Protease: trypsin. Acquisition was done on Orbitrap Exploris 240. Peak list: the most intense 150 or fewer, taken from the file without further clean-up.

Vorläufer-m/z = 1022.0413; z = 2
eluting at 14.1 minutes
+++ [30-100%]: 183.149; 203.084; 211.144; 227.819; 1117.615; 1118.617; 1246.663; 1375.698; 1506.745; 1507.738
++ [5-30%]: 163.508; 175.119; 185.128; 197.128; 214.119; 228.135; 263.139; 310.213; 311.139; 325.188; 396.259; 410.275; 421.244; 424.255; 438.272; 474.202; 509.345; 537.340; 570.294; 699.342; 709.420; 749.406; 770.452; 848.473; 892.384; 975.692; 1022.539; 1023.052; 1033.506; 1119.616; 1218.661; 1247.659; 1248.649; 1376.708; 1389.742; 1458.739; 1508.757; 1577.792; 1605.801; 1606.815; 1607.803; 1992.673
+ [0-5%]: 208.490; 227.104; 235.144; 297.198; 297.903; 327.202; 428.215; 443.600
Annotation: 175.119 (y1+) | 749.406 (y6+) | 848.473 (y7+) | 1117.615 (y10+) | 1246.663 (y11+) | 1375.698 (y12+) | 1506.745 (y13+) | 1605.801 (y14+) | 228.135 (b3+) | 325.188 (b4+) | 438.272 (b5+) | 537.340 (b6+) | 410.275 (a5+) | 509.345 (a6+) | 310.213 (internal PIV) | 570.294 (internal PIVME) | 699.342 (internal PIVMEE) | 1118.617 (y10+ isotope) | 1119.616 (y10+ 2nd isotope) | 1247.659 (y11+ isotope) | 1376.708 (y12+ isotope) | 1507.738 (y13+ isotope) | 1606.815 (y14+ isotope)
Candidate peptides:
* GGLPIVMEEPATVAWFGLR [almost certain, 99%]
Modifications: none; Chemical formula: C95H147N23O25S; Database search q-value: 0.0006; Order not fixed by the main ion series: G1-L3, P10-T12, A14-L18